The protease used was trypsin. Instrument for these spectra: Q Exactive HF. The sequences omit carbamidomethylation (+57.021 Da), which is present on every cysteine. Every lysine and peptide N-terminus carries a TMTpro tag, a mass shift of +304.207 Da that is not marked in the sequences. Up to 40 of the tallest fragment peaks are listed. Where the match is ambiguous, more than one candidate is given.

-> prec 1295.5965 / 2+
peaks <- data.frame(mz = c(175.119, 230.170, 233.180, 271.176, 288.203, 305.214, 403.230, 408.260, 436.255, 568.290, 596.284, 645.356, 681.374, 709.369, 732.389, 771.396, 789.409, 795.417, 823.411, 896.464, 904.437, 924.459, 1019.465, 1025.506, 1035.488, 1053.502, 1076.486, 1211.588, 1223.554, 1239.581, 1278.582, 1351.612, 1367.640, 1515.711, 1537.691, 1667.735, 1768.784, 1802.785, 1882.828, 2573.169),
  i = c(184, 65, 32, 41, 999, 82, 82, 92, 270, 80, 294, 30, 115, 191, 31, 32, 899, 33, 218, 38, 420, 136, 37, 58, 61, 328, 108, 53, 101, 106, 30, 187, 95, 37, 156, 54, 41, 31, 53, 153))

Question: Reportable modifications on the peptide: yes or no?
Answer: Nope.

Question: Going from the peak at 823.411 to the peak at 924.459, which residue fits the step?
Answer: gap=101.048; residue=threonine (T); residue mass=101.048

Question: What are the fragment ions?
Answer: 175.119 y1, 271.176 y2-NH3, 288.203 y2, 305.214 whole tag, 403.230 y3, 408.260 a1, 436.255 b1, 568.290 a2, 596.284 b2, 645.356 y5, 681.374 a3, 709.369 b3, 732.389 y6, 771.396 y7-H2O, 789.409 y7, 795.417 a4, 823.411 b4, 896.464 a5, 904.437 y8, 924.459 b5, 1019.465 y9, 1025.506 a6, 1035.488 b6-H2O, 1053.502 b6, 1076.486 y10, 1211.588 a7, 1223.554 y11, 1239.581 b7, 1278.582 b8-H2O, 1351.612 y13, 1367.640 b9, 1537.691 y14

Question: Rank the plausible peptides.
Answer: MCINTEWGAFGDDGSLEDIR (0.99)

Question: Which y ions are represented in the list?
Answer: y1, y2, y3, y5, y6, y7, y8, y9, y10, y11, y13 and y14.